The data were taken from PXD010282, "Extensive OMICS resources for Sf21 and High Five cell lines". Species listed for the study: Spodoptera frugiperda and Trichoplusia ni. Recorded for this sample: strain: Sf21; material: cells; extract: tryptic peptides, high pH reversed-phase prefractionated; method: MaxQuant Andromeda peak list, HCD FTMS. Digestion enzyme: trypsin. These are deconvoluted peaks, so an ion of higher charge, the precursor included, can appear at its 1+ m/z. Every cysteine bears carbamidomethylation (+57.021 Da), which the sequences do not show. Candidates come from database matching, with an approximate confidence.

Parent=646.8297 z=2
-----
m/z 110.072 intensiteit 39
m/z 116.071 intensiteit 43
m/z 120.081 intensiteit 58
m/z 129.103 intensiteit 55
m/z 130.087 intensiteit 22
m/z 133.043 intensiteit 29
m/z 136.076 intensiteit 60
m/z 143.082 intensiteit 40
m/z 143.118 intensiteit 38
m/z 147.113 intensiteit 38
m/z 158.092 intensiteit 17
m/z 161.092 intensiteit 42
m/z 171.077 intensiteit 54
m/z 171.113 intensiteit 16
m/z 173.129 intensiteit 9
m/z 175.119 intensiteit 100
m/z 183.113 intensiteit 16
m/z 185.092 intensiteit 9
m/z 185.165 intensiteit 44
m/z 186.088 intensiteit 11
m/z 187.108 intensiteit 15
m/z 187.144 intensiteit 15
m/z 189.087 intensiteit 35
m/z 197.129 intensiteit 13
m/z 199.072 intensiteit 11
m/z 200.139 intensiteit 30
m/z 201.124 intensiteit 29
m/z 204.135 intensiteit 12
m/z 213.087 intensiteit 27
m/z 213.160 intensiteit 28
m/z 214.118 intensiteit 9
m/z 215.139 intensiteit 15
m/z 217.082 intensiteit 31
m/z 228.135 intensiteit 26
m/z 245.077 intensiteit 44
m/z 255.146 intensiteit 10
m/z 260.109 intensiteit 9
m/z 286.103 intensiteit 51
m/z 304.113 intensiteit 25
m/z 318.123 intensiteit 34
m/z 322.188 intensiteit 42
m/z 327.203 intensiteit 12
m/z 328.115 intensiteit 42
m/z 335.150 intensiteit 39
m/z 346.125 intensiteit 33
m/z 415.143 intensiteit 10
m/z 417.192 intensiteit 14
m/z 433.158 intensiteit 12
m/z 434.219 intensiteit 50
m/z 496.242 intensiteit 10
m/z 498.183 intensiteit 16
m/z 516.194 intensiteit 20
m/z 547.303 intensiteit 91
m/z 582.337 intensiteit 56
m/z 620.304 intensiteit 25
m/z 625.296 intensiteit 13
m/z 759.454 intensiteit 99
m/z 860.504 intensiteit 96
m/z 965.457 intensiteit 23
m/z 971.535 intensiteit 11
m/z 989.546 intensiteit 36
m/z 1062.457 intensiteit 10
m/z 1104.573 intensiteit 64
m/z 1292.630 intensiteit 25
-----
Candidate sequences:
1. STDETIVLVCR (almost certain)
PTMs: only the fixed ones; Chemical formula: C53H93N15O20S; Share of listed intensity explained: 59%; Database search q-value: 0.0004; From protein: Probable aminopeptidase NPEPL1 isoform X1 (LOC118277556, A0A9R0DR62); Protein positions: 131-141; Protein's organism: Spodoptera frugiperda
What each peak is:
175.119	y1
759.454	y6
860.504	y7
547.303	y4
1104.573	y9
171.077	b2-H2O
286.103	b3-H2O
434.219	y3
245.077	internal DE
185.165	internal IV-CO
328.115	internal TDE-H2O
161.092	a2
335.150	y2
989.546	y8
189.087	b2
318.123	y2-NH3
346.125	internal TDE
217.082	internal TD
133.043	imm. C(cam)
213.160	internal IV
304.113	b3
516.194	b5-H2O
158.092	y1-NH3
187.144	internal TI-CO
215.139	internal TI
417.192	y3-NH3
197.129	internal TI-H2O
433.158	b4
971.535	y8-H2O
199.072	internal TD-H2O
415.143	b4-H2O
260.109	internal VC